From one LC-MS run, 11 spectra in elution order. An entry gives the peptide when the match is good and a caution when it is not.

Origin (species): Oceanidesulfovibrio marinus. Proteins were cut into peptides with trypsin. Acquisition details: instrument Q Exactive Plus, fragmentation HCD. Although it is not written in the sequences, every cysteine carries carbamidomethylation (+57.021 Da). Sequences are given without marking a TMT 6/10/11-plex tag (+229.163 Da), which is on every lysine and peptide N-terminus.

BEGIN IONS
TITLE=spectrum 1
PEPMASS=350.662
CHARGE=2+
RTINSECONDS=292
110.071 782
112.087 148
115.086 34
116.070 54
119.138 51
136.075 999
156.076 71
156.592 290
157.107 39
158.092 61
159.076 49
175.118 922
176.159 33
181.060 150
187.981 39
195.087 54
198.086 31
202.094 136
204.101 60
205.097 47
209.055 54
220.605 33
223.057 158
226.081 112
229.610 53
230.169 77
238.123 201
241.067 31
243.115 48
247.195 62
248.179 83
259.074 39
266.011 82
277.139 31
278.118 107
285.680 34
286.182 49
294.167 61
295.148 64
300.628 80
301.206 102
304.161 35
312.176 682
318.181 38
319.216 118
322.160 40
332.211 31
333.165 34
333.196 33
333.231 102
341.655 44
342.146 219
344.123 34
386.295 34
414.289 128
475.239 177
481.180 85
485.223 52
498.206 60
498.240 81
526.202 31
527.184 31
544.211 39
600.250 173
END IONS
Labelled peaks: no ion series assigned
Proposed peptide: not identified

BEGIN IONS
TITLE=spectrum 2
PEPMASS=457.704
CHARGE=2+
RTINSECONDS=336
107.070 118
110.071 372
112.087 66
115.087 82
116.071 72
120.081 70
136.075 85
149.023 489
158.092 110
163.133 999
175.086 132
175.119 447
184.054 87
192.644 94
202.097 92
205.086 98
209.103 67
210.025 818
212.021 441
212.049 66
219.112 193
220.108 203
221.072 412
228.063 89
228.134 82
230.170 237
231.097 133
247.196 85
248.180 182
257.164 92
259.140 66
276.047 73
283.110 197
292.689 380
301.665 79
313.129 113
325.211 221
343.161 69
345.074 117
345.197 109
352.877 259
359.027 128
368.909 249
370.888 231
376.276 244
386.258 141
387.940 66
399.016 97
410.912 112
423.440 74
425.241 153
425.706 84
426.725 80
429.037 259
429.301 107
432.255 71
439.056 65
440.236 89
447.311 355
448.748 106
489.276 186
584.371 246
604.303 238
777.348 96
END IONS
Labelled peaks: no ion series assigned
Proposed peptide: unknown

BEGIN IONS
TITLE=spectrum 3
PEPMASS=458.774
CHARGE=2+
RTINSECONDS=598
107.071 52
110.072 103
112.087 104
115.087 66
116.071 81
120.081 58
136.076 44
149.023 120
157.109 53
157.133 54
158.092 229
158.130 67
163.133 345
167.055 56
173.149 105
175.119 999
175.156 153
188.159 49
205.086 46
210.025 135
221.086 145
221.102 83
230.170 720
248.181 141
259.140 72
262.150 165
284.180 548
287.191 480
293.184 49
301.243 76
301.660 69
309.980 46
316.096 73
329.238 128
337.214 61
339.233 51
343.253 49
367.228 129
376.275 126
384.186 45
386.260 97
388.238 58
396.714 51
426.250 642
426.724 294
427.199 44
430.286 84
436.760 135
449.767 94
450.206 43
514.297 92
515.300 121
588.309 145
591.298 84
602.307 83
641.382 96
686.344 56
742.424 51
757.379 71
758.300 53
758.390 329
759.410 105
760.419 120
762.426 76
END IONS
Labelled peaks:
- y1, 175.119
- y6, 588.309
- b1, 329.238
- b2, 386.260
- b5, 641.382
- b6, 742.424
- y1-H2O, 157.109
- y1-NH3, 158.092
- y2-NH3, 259.140
- a1, 301.243
- prec-H2O²⁺, 449.767
- R-NH3 immonium, 112.087
- intact tag, 230.170
Proposed peptide: VGPGTTR
Confidence: tentative, 55%
Next best: something unlisted (tentative, 45%)

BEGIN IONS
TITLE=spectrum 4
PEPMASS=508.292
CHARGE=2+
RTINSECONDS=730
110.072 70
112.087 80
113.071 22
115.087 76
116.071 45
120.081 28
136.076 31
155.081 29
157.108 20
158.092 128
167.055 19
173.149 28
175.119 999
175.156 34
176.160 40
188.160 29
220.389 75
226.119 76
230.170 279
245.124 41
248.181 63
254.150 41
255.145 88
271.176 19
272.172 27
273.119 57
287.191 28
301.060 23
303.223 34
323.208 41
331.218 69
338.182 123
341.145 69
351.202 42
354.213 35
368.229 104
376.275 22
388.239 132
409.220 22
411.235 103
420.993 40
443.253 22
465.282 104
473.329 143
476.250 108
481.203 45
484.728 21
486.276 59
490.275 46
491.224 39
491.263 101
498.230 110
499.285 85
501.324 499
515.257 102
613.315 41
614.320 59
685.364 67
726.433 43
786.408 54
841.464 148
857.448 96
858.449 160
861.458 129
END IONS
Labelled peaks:
- y1, 175.119
- y4, 515.257
- y6, 685.364
- b1, 331.218
- b2, 388.239
- b3, 501.324
- b5, 726.433
- b6, 841.464
- y1-H2O, 157.108
- y1-NH3, 158.092
- y2-NH3, 273.119
- y4-NH3, 498.230
- a1, 303.223
- a3, 473.329
- prec-H2O²⁺, 499.285
- internal PQ, 226.119
- internal PQD, 341.145
- R-NH3 immonium, 112.087
- intact tag, 230.170
Proposed peptide: TGIPQDR
Confidence: tentative, 60%
Next best: something unlisted (tentative, 40%)

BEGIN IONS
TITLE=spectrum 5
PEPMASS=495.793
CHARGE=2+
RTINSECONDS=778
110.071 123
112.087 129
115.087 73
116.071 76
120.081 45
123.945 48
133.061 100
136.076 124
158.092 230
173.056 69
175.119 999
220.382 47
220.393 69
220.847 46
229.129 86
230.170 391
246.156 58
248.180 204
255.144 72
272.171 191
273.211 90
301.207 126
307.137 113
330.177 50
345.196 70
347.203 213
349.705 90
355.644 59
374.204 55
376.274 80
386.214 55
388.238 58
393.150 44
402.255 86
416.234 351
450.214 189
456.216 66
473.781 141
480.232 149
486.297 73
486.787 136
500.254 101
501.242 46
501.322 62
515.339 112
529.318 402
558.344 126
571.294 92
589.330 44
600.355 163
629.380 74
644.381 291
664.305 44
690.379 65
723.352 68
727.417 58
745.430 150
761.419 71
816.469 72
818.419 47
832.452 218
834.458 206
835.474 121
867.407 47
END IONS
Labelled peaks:
- y1, 175.119
- y2, 246.156
- y3, 347.203
- y5, 589.330
- y6, 690.379
- b1, 301.207
- b2, 402.255
- b3, 515.339
- b4, 644.381
- b5, 745.430
- b6, 816.469
- y1-NH3, 158.092
- y2-NH3, 229.129
- y3-NH3, 330.177
- b5-H2O, 727.417
- a1, 273.211
- prec-H2O²⁺, 486.787
- R-NH3 immonium, 112.087
- intact tag, 230.170
Proposed peptide: ATIETAR
Confidence: fair, 80%
Next best: something unlisted (speculative, 20%)

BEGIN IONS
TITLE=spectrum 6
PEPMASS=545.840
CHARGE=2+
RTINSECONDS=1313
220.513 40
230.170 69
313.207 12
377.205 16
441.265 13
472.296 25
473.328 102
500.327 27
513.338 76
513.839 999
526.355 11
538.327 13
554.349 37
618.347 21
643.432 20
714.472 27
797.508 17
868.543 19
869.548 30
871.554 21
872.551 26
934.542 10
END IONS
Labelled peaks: no ion series assigned
Proposed peptide: not identified

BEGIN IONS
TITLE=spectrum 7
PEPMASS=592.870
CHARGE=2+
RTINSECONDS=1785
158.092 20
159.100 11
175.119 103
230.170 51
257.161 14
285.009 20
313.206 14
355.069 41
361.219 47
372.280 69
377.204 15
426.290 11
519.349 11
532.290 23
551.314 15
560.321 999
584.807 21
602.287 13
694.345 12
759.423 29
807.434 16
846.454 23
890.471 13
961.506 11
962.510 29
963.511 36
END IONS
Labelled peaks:
- y1, 175.119
- y1-NH3, 158.092
- a2, 372.280
- intact tag, 230.170
Proposed peptide: AVAILNAQR
Confidence: tentative, 50%
Next best: something unlisted (tentative, 50%)

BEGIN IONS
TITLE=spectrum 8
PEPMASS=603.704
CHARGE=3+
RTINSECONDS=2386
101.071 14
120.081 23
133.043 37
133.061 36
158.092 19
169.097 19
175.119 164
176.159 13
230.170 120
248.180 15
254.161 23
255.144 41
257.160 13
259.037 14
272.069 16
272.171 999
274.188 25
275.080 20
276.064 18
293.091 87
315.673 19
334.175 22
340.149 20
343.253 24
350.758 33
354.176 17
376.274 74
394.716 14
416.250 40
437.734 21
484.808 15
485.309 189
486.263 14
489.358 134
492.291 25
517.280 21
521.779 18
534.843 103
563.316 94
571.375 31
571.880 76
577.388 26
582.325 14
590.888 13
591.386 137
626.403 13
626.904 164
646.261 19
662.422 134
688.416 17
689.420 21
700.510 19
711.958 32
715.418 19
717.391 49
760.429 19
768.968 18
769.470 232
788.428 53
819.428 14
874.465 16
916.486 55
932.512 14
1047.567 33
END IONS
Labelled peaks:
- y1, 175.119
- y2, 272.171
- y4, 486.263
- b1, 343.253
- b2, 700.510
- b2²⁺, 350.758
- b5²⁺, 485.309
- b6²⁺, 534.843
- b7²⁺, 591.386
- b8²⁺, 626.904
- b9²⁺, 662.422
- b10²⁺, 711.958
- b11²⁺, 769.470
- y1-NH3, 158.092
- y2-H2O, 254.161
- y2-NH3, 255.144
- intact tag, 230.170
Proposed peptide: LKPGDVIAAVDPR
Confidence: firm, 98%
Modified residues: only the fixed ones
Bonds covered: 10 of 12
Source protein: GDP-mannose 4,6-dehydratase (gmd, A0ABX6NAJ8)

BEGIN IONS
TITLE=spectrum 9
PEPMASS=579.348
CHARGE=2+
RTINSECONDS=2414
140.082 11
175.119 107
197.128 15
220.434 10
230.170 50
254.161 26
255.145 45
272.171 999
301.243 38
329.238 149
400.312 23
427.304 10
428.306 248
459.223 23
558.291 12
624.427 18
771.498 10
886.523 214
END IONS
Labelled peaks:
- y1, 175.119
- y2, 272.171
- b1, 329.238
- b2, 428.306
- b4, 624.427
- b5, 771.498
- b6, 886.523
- y2-H2O, 254.161
- y2-NH3, 255.145
- a1, 301.243
- a2, 400.312
- internal VP, 197.128
- internal PVFD, 459.223
- intact tag, 230.170
Proposed peptide: VVPVFDPR
Confidence: good, 95%
Modified residues: only the fixed ones
Bonds covered: 6 of 7

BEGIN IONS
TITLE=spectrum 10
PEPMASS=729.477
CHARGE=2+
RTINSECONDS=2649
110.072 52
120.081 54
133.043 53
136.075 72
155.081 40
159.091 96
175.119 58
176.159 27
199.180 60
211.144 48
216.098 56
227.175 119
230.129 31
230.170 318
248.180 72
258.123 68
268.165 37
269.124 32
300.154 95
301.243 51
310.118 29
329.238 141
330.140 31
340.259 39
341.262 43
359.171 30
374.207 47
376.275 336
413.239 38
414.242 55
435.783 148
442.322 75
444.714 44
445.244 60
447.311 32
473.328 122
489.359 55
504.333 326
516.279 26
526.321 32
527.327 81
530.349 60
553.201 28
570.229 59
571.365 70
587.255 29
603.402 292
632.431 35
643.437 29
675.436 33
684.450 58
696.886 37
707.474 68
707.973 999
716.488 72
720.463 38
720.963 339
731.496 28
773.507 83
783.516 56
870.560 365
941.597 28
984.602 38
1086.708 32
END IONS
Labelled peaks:
- y1, 376.275
- b1, 329.238
- b2, 442.322
- b3, 571.365
- b4, 684.450
- y5-NH3, 870.560
- y5-NH3²⁺, 435.783
- a1, 301.243
- prec-H2O²⁺, 720.463
- prec-NH3²⁺, 720.963
- intact tag, 230.170
Proposed peptide: VLELLREK
Confidence: tentative, 50%
Next best: something unlisted (tentative, 50%)

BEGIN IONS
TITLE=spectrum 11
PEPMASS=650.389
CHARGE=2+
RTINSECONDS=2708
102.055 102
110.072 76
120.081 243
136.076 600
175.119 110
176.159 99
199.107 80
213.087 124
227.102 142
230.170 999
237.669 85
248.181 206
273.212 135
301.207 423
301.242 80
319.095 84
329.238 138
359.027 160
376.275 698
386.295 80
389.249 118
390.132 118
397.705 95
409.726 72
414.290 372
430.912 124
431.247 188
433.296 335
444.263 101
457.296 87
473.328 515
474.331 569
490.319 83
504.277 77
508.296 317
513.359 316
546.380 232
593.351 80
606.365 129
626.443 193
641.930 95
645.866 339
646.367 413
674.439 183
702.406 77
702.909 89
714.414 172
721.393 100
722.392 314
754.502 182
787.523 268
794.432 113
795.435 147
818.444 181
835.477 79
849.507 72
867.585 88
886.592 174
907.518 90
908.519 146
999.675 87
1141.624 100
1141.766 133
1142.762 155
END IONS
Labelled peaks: no ion series assigned
Proposed peptide: no confident match